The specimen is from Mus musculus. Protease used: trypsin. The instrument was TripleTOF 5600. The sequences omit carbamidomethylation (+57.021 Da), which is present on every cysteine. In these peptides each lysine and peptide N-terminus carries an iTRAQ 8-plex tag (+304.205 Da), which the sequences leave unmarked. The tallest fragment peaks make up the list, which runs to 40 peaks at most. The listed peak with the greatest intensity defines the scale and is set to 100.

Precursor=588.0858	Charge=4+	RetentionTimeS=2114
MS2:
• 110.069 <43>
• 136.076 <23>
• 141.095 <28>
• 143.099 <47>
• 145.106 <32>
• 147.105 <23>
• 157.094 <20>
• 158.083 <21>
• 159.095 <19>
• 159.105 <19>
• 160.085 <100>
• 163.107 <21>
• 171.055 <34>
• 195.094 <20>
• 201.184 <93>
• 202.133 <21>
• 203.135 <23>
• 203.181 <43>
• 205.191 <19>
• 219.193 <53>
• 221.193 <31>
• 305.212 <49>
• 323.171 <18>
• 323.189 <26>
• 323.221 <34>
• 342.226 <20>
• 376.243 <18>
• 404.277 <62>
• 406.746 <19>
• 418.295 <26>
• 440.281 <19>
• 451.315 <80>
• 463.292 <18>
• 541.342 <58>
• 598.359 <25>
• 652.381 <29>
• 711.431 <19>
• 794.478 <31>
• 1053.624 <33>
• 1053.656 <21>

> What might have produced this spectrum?
VHGLTLQISEDSLSNK
Certainty: very high

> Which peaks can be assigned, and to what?
451.315 -> y1 | 652.381 -> y3 | 404.277 -> b1 | 541.342 -> b2 | 598.359 -> b3 | 711.431 -> b4 | 406.746 -> b5++ | 463.292 -> b6++ | 1053.624 -> b7 | 794.478 -> b5-H2O | 110.069 -> imm H | 305.212 -> tag ion

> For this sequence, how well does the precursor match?
Calculation gives m/z 588.0863, hence an error of -0.9 ppm.

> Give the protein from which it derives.
Monofunctional C1-tetrahydrofolate synthase, mitochondrial (Mthfd1l, Q3V3R1), residues 152 to 167.